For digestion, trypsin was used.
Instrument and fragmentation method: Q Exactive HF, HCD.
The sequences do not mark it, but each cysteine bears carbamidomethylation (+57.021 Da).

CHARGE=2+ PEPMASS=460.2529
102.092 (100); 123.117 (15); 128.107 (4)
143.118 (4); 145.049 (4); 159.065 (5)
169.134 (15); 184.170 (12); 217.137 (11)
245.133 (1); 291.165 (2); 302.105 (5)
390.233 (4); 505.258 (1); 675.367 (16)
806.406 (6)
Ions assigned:
a2: 217.137
b2: 245.133
y3: 291.165
y4: 390.233
y5: 505.258
y7: 675.367
y8: 806.406
Candidates:
* LMGLDVGSK	very likely
Formula: C39H70N10O13S; Theoretical neutral mass: 918.4845 Da; Error: +7.4 ppm; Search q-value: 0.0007; Stretches of unproven order: G3-L4, G7-K9